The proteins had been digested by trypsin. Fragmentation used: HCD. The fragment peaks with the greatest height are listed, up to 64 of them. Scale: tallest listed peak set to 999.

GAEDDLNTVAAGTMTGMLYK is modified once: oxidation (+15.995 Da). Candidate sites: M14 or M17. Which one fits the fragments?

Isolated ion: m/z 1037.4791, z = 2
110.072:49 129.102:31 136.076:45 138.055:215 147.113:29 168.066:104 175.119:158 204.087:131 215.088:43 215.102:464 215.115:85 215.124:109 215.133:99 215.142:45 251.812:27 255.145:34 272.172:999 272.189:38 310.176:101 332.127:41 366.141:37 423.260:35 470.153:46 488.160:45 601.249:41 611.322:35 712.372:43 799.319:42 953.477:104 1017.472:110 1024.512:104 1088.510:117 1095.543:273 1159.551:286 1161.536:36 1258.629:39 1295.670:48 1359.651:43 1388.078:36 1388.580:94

Take y5 at 611.322 and y6 at 712.372: this evidence fits M14 and not M17. It sits on M14: GAEDDLNTVAAGTM[+15.9949]TGMLYK.

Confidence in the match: 0.99
Peak annotations: 1159.55 [y11] | 1095.54 [y11-CH4SO] | 1088.51 [y10] | 1017.47 [y9] | 953.48 [y9-CH4SO] | 1024.51 [y10-CH4SO] | 310.18 [y2] | 1295.67 [y13-CH4SO] | 470.15 [b5-H2O] | 136.08 [Y immonium] | 488.16 [b5] | 1359.65 [y13] | 712.37 [y6] | 799.32 [b8-NH3] | 601.25 [b6] | 1258.63 [y12] | 423.26 [y3] | 611.32 [y5] | 129.10 [y1-H2O] | 147.11 [y1]